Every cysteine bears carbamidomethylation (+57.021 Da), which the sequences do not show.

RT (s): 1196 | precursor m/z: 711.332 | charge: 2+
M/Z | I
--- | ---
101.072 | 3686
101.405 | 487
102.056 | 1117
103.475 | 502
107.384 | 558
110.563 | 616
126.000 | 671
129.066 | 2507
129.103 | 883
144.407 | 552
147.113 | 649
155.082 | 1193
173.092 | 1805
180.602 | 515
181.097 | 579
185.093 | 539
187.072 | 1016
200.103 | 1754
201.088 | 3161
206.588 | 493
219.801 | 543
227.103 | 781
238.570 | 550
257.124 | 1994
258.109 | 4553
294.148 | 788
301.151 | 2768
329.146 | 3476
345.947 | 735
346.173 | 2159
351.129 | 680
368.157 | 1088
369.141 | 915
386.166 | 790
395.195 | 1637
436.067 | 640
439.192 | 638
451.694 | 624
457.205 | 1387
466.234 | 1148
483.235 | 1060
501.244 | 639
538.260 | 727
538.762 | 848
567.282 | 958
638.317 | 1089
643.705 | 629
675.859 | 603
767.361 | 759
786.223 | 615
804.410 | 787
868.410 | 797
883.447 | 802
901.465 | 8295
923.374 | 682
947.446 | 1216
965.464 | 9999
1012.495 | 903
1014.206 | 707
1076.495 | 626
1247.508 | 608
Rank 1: AEGAQPTEATATM(ox)K
Probability: 99%
Could also be: -
Calculated monoisotopic mass: 1420.6504 Da
Backbone bonds with an ion: 12 of 13
From protein: Vitellogenin domain-containing protein (pum2, A0A671W5P2)
Protein's organism: Sparus aurata
Peak labels: y9 = 965.464 | y9-CH4SO = 901.465 | b3 = 258.109 | imm Q = 101.072 | b4 = 329.146 | b2 = 201.088 | a4 = 301.151 | int. GA = 129.066 | int. GAQ = 257.124 | a2 = 173.092 | int. AQ = 200.103 | y3 = 395.195 | b5 = 457.205 | y9-H2O = 947.446 | y4 = 466.234 | imm E = 102.056 | y6 = 638.317 | y9^2 = 483.235 | int. EG = 187.072 | y5 = 567.282 | y1-H2O = 129.103 | y10-H2O^2 isotope = 538.762 | y8 = 868.410 | int. EGAQ = 386.166 | y2 = 294.148 | y8-CH4SO = 804.410 | y7 = 767.361 | y10-H2O^2 = 538.260 | y1 = 147.113 | b5-H2O = 439.192 | y10-NH3 = 1076.495

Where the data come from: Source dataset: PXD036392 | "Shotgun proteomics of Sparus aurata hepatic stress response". The sample was prepared from Sparus aurata. Conditions of this sample: material: liver; trial: hypoxia; time: 48 h. Proteolytic enzyme: trypsin. Tandem mass spectra were obtained on Q Exactive.